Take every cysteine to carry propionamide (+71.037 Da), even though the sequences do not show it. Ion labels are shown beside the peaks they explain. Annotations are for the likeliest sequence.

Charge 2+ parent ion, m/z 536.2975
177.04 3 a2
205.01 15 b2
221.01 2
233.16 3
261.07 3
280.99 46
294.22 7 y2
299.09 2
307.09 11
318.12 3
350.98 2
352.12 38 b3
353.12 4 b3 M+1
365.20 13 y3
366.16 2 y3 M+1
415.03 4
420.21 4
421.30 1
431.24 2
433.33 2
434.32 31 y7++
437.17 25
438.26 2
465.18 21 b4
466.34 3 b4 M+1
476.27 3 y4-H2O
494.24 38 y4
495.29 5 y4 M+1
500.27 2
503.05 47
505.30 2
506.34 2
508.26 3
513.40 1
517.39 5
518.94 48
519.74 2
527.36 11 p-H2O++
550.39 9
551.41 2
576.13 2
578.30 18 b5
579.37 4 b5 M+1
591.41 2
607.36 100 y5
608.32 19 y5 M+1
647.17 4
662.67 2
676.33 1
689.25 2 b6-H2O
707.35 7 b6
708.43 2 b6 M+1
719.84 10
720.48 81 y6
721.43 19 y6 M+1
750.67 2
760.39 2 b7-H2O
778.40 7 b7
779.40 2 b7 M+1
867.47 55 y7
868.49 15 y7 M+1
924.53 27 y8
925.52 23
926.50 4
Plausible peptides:
- FGFLLEAFK	very high, 99%
Mods: none
Formula: C55H78N10O12
Intensity explained: 66%

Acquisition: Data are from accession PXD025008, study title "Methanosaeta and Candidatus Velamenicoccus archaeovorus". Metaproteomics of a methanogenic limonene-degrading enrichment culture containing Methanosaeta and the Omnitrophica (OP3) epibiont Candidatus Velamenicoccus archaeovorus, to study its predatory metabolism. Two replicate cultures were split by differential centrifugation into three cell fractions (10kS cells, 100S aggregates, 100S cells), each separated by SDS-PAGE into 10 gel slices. Recorded for this sample: run type: fraction series; organism: Methanosaeta and Candidatus Velamenicoccus archaeovorus (enrichment culture); material: cells; medium: methanogenic medium with limonene as carbon source; extract: 10 000 S pellet (10kS cells); fraction: gel slice 04. Digestion of the proteins employed trypsin. Instrument used: LTQ Orbitrap Velos. Fragmentation used: CID. Expect fragment mass errors of up to 0.5 m/z.